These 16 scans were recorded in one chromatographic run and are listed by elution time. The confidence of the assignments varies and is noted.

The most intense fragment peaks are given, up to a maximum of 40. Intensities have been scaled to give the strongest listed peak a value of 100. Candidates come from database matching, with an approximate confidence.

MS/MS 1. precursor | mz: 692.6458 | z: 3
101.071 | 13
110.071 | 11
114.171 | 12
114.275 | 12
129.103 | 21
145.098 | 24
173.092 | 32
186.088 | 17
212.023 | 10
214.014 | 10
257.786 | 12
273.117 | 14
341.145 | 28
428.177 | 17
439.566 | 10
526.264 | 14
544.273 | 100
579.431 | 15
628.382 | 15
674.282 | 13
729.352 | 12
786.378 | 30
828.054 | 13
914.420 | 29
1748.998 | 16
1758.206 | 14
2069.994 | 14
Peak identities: {"y6": 544.27, "y8": 729.35, "y9": 786.38, "b2": 173.09, "y1-H2O": 129.10, "y6-H2O": 526.26, "b5-H2O": 428.18, "a2": 145.10, "internal AN": 186.09, "internal PGAD": 341.15, "immonium Q": 101.07}
Peptide: TASGEGSASANASAGAGGQPGADGK
Estimated confidence: tentative, 60%
Lower-ranked matches: nothing close

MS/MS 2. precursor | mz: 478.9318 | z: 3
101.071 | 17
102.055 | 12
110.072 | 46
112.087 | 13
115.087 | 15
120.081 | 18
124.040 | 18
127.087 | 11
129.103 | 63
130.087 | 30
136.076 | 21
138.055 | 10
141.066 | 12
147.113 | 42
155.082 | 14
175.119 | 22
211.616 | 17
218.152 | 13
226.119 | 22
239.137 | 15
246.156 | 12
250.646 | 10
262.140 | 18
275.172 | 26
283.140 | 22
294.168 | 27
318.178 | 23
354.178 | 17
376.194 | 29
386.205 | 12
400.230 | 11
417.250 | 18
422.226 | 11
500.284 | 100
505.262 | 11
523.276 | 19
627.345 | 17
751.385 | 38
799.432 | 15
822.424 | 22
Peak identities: {"y1": 147.11, "y2": 218.15, "y3": 275.17, "y5": 500.28, "y5^2+": 250.65, "y8": 799.43, "b2": 294.17, "b3": 422.23, "b3^2+": 211.62, "b4": 523.28, "b4^2+": 262.14, "b6": 751.39, "b6^2+": 376.19, "b7": 822.42, "y1-H2O": 129.10, "y1-NH3": 130.09, "y4-NH3": 386.21, "b4-H2O": 505.26, "internal PQ": 226.12, "internal PQG": 283.14, "internal PQGA": 354.18, "immonium Q": 101.07, "immonium H": 110.07, "immonium R-NH3": 112.09}
Peptide: RHQTLDALPQGAK
Estimated confidence: confident, 99%
Lower-ranked matches: nothing close
Species: Bordetella bronchiseptica

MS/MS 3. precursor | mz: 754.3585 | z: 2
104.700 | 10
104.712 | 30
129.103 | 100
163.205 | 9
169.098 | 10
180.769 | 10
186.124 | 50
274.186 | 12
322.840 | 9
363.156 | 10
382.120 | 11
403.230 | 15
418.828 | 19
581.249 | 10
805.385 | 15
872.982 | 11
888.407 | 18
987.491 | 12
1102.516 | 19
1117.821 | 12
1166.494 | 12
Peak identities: {"y2": 274.19, "y3": 403.23, "y10": 1166.49, "y8-CH4SO": 888.41, "a2": 186.12}
Peptide: NVKDVM(ox)GTEDEVR
Estimated confidence: fairly confident, 90%
Lower-ranked matches: nothing close
Species: Bordetella bronchiseptica

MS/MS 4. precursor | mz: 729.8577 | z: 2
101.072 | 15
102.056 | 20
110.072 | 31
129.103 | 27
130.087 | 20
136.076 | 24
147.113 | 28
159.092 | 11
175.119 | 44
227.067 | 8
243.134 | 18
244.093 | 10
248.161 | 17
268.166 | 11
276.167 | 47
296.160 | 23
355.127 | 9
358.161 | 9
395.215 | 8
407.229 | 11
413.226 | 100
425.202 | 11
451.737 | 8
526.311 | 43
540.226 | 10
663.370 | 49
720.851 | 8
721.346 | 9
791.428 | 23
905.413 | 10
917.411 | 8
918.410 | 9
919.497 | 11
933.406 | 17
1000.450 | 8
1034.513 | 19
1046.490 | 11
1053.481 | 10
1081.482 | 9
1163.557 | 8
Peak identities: {"y1": 175.12, "y2": 276.17, "y3": 413.23, "y4": 526.31, "y5": 663.37, "y6": 791.43, "y8": 1034.51, "y9": 1163.56, "b3": 296.16, "b4": 425.20, "b5": 540.23, "b8": 933.41, "b9": 1046.49, "y3-H2O": 395.22, "y7-NH3^2+": 451.74, "a3": 268.17, "a8": 905.41, "precursor-H2O^2+": 720.85, "precursor-NH3^2+": 721.35, "internal LE": 243.13, "internal DQ": 244.09, "internal LED": 358.16, "immonium Q": 101.07, "immonium E": 102.06, "immonium H": 110.07}
Peptide: (pyro)-QALEDQQHIHTR
Estimated confidence: confident, 99%
Lower-ranked matches: nothing close
Species: Bordetella bronchiseptica

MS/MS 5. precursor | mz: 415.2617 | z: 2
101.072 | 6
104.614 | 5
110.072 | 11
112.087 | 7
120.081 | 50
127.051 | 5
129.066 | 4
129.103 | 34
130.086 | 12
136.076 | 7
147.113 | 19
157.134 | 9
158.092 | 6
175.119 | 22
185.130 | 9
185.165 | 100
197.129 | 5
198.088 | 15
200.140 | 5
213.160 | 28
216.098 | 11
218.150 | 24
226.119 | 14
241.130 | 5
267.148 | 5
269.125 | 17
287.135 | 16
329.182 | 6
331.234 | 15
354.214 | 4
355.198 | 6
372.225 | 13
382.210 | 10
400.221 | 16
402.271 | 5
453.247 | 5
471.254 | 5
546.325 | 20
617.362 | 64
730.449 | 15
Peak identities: {"y1": 147.11, "y2": 218.15, "y3": 331.23, "y4": 402.27, "y6": 546.33, "y7": 617.36, "y8": 730.45, "b2": 213.16, "y1-H2O": 129.10, "y1-NH3": 130.09, "y2-H2O": 200.14, "a2": 185.17, "internal AG-CO": 101.07, "internal AG": 129.07, "internal LA-CO": 157.13, "internal LA": 185.13, "internal AGS-H2O": 198.09, "internal AGS": 216.10, "internal AGSA": 287.14, "internal LAGS": 329.18}
Peptide: VLAGSALAK
Estimated confidence: confident, 99%
Lower-ranked matches: nothing close
Species: Bordetella bronchiseptica

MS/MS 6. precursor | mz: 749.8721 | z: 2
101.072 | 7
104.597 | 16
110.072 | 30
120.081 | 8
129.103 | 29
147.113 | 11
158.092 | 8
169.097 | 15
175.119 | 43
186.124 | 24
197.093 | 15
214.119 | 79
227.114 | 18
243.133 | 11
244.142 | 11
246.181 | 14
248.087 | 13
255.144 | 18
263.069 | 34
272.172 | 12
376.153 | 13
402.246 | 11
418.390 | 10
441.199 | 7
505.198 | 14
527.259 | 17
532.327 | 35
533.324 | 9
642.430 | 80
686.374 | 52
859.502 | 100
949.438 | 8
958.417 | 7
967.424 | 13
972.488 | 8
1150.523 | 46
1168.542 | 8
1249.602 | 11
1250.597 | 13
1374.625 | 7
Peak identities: {"y1": 175.12, "y2": 272.17, "y4": 532.33, "y8": 972.49, "b2": 244.14, "b5": 527.26, "b9": 967.42, "y1-NH3": 158.09, "y2-NH3": 255.14, "b2-NH3": 227.11, "immonium H": 110.07, "immonium F": 120.08}
Peptide: SRAPDTHSDFIPR
Estimated confidence: fairly confident, 90%
Lower-ranked matches: nothing close
Species: Bordetella bronchiseptica

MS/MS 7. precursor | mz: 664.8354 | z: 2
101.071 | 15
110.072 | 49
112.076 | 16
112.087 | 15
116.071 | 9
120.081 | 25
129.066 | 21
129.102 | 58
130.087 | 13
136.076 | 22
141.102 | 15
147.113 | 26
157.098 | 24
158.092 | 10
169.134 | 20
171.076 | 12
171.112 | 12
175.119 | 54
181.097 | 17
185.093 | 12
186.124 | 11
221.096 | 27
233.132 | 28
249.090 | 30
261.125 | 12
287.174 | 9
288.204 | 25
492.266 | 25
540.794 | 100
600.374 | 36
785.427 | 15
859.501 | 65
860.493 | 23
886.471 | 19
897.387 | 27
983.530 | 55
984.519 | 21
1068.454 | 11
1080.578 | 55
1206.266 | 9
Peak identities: {"y1": 175.12, "y2": 288.20, "y7": 785.43, "y8": 886.47, "y9": 983.53, "y9^2+": 492.27, "y10": 1080.58, "y10^2+": 540.79, "b2": 249.09, "y1-NH3": 158.09, "b2-CH4SO": 185.09, "a2": 221.10, "immonium Q": 101.07, "immonium R-NH3": 112.09}
Peptide: M(ox)TPPTTQNGPLR
Estimated confidence: confident, 99%
Lower-ranked matches: nothing close
Species: Bordetella bronchiseptica

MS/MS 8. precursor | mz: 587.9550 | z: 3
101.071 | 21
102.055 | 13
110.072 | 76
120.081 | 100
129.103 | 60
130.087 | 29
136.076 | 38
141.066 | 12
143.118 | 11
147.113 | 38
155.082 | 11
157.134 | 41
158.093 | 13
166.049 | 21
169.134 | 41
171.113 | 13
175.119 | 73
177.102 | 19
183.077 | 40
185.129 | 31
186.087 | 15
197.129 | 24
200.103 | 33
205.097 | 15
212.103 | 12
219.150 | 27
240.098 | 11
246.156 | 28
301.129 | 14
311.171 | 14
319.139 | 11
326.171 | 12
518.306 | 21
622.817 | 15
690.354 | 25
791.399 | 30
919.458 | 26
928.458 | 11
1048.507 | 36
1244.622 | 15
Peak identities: {"y1": 175.12, "y4": 518.31, "y6": 690.35, "y7": 791.40, "y8": 919.46, "y9": 1048.51, "y11": 1244.62, "y11^2+": 622.82, "b2": 200.10, "y1-NH3": 158.09, "b2-NH3": 183.08, "b3-NH3": 240.10, "internal NPV": 311.17, "internal GFN": 319.14, "internal PVE": 326.17, "immonium Q": 101.07, "immonium E": 102.06, "immonium F": 120.08}
Peptide: AQGFNPVEQTGDTNKR
Estimated confidence: confident, 99%
Lower-ranked matches: nothing close
Species: Bordetella bronchiseptica

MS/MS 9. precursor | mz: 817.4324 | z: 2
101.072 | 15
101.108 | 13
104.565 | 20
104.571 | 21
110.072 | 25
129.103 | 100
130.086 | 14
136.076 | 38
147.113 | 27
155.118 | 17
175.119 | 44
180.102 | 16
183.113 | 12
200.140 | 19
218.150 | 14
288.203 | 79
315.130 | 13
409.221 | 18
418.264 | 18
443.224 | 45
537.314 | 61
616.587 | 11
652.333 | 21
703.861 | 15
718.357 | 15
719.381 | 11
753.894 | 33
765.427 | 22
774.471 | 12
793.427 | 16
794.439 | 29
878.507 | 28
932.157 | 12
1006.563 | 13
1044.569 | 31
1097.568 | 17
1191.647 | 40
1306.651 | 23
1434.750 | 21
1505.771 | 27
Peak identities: {"y1": 147.11, "y4": 537.31, "y5": 652.33, "y6": 765.43, "y7": 878.51, "y8": 1006.56, "y10": 1191.65, "y11": 1306.65, "y13": 1434.75, "y14": 1505.77, "b2": 200.14, "b5": 443.22, "b11": 1097.57, "y1-H2O": 129.10, "y1-NH3": 130.09, "b2-NH3": 183.11, "a1": 101.11, "internal AGAD": 315.13, "immonium Q": 101.07, "immonium Y": 136.08}
Peptide: KAGADGQQLLDAYRK
Estimated confidence: confident, 99%
Lower-ranked matches: nothing close
Species: Bordetella bronchiseptica

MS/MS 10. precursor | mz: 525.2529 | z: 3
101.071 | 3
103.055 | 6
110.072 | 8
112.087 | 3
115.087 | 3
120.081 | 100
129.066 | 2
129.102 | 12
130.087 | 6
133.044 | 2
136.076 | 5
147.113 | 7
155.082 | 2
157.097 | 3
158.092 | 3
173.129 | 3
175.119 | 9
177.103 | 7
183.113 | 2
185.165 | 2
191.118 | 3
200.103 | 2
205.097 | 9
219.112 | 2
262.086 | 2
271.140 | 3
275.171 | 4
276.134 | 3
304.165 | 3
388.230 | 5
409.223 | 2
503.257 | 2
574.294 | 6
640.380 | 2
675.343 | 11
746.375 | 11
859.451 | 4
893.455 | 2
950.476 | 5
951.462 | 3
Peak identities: {"y1": 147.11, "y3": 275.17, "y7": 746.38, "y8": 859.45, "b2": 205.10, "b3": 276.13, "y1-H2O": 129.10, "y1-NH3": 130.09, "a2": 177.10, "internal GA": 129.07, "internal GAA": 200.10, "internal GAAA": 271.14, "immonium Q": 101.07, "immonium H": 110.07, "immonium F": 120.08, "immonium C(cam)": 133.04}
Peptide: FGAAAC(cam)HIEDQVGAK
Estimated confidence: fairly confident, 90%
Lower-ranked matches: nothing close
Species: Bordetella bronchiseptica
Likely co-fragmented peptide: VGFATADNVR, 2+, precursor 525.27. Ions: b2 157.10, y1 175.12, b3 304.17, y3 388.23, y4 503.26, y5 574.29, y6 675.34

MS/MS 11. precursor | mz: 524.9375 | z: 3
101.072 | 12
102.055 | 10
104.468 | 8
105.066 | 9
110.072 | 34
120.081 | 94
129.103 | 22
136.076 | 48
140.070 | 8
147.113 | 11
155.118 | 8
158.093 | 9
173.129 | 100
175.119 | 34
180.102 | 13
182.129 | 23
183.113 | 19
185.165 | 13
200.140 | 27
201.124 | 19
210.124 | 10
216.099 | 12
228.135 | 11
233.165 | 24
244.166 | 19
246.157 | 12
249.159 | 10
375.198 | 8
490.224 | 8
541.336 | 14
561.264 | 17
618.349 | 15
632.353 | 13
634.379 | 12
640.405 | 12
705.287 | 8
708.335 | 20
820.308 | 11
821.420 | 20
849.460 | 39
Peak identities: {"y1": 147.11, "y2": 244.17, "y6": 705.29, "y7": 820.31, "b5": 541.34, "b6": 640.41, "y1-H2O": 129.10, "immonium E": 102.06}
Peptide: KLEAVVIDDGC(cam)EPK
Estimated confidence: fairly confident, 90%
Lower-ranked matches: nothing close
Species: Bordetella bronchiseptica
Likely co-fragmented peptide: QVLFADEAR, 2+, precursor 524.77. Ions: y1 175.12, b2 228.14, y2 246.16, y3 375.20, y4 490.22, y5 561.26, y6 708.34, y7 821.42

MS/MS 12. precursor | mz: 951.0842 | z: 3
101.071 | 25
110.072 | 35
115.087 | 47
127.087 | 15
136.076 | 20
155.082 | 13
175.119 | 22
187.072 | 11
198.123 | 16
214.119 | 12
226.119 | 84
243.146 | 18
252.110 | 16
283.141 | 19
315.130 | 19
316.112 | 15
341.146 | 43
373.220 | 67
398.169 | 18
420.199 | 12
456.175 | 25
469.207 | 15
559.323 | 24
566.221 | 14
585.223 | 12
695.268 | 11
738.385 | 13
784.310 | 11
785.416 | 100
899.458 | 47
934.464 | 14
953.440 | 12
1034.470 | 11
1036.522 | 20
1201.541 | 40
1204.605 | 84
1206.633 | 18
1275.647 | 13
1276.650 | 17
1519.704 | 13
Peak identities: {"y1": 175.12, "y3": 373.22, "y5": 559.32, "y7": 785.42, "y8": 899.46, "y9": 1036.52, "y11": 1204.61, "y12": 1275.65, "y14": 1519.70, "y19^2+": 1034.47, "b3": 226.12, "b5": 469.21, "b8": 784.31, "b6-H2O": 566.22, "b7-H2O": 695.27, "a2": 101.07, "a3": 198.12, "internal GP-CO": 127.09, "internal GP": 155.08, "internal GE": 187.07, "internal HN": 252.11, "internal GPQ": 283.14, "internal GEQ": 315.13, "internal DEA": 316.11, "internal PQD": 341.15, "internal GPQD": 398.17, "internal PAHN": 420.20, "internal PQDD": 456.18, "immonium H": 110.07, "immonium Y": 136.08, "y12 isotope": 1276.65}
Peptide: AGPQDDEAYGEQADEAPAHNPESVPTR
Estimated confidence: fairly confident, 90%
Lower-ranked matches: nothing close
Species: Bordetella bronchiseptica

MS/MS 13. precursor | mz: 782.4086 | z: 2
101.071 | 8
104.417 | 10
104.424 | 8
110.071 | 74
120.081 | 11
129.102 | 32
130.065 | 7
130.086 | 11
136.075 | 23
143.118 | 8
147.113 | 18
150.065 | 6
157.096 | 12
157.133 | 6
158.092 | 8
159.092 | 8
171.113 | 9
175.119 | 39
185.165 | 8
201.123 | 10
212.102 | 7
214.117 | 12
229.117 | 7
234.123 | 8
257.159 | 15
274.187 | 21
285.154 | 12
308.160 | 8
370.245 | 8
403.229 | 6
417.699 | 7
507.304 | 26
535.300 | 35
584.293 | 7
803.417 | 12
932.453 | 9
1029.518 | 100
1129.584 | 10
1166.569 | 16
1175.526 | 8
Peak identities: {"y1": 175.12, "y2": 274.19, "y3": 403.23, "y7": 803.42, "y8": 932.45, "y9": 1029.52, "y10": 1166.57, "b2": 157.10, "b3": 214.12, "b4": 285.15, "b6": 535.30, "y1-NH3": 158.09, "y2-NH3": 257.16, "a2": 129.10, "a6": 507.30, "internal SL": 201.12, "internal EV": 229.12, "immonium H": 110.07}
Peptide: GVGALHPESLAEEVR
Estimated confidence: confident, 99%
Lower-ranked matches: nothing close
Species: Bordetella bronchiseptica

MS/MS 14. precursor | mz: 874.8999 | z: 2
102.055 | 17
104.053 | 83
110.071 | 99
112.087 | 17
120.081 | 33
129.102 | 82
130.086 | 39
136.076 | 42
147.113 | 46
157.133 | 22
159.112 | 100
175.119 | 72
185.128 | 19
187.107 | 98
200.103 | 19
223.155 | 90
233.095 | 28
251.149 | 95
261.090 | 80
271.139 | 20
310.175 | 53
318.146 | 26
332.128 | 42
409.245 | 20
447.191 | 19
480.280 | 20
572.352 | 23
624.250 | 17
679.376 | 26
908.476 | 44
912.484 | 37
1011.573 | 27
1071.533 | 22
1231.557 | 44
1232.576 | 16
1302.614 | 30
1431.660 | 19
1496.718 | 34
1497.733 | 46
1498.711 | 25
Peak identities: {"y1": 147.11, "y2": 310.18, "y3": 409.25, "y4": 480.28, "y6": 679.38, "y8": 908.48, "y9": 1071.53, "y10": 1231.56, "y11": 1302.61, "y12": 1431.66, "b2": 187.11, "b3": 318.15, "b4": 447.19, "y1-H2O": 129.10, "y1-NH3": 130.09, "a2": 159.11, "internal QA": 200.10, "internal ME-CO": 233.10, "internal ME": 261.09, "internal AQA": 271.14, "internal MEA": 332.13, "immonium E": 102.06, "immonium M": 104.05, "immonium Y": 136.08}
Peptide: SVMEAC(cam)YTQAQAVYK
Estimated confidence: confident, 99%
Lower-ranked matches: nothing close
Species: Bordetella bronchiseptica

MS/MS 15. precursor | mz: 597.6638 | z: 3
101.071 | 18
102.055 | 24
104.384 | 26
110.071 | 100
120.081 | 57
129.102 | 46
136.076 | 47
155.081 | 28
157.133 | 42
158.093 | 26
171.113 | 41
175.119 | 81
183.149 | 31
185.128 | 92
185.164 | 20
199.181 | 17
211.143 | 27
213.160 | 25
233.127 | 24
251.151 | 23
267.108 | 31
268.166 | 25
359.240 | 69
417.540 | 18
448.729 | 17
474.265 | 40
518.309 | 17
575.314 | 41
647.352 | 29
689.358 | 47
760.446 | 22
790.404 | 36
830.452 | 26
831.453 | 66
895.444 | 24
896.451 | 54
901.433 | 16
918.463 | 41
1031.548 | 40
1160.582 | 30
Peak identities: {"y1": 175.12, "y3": 359.24, "y4": 474.27, "y5": 575.31, "y6": 689.36, "y7": 790.40, "y9": 918.46, "y10": 1031.55, "y11": 1160.58, "b2": 171.11, "b3": 268.17, "y1-NH3": 158.09, "y9-NH3": 901.43, "internal GP": 155.08, "internal LA-CO": 157.13, "internal PL-CO": 183.15, "internal LA": 185.13, "internal PL": 211.14, "internal LH": 251.15, "internal HE": 267.11, "immonium E": 102.06, "immonium H": 110.07}
Peptide: IGPLLHELGATNTDLAR
Estimated confidence: confident, 99%
Lower-ranked matches: nothing close
Species: Bordetella bronchiseptica

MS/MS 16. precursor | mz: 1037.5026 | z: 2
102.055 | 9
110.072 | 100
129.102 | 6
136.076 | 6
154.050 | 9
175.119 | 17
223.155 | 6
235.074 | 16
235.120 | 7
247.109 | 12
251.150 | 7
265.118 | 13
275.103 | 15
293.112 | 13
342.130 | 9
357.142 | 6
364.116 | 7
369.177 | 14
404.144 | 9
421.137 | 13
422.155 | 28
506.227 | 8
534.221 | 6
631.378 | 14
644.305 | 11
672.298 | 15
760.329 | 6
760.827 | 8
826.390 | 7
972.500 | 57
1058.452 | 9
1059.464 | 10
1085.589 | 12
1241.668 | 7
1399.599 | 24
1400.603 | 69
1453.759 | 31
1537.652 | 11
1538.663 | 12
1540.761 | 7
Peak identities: {"y7": 631.38, "y10": 972.50, "y11": 1085.59, "y13": 1241.67, "y15": 1453.76, "y16": 1540.76, "b2": 235.07, "b3": 364.12, "b4": 421.14, "b5": 534.22, "y1-H2O": 129.10, "b4-CH4SO": 357.14, "a5": 506.23, "internal PED": 342.13, "internal PDGV": 369.18, "immonium E": 102.06}
Peptide: SM(ox)EGLSPDGVIPEDGAATALK
Estimated confidence: fairly confident, 90%
Lower-ranked matches: nothing close
Species: Bordetella bronchiseptica

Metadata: Sample source (organism): Bordetella bronchiseptica. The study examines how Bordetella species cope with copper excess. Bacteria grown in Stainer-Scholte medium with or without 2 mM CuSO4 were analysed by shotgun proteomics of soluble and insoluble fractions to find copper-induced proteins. Experimental condition: material: cells; medium: Stainer-Scholte medium. Proteolysis: trypsin. What were the spectra measured on? Q Exactive.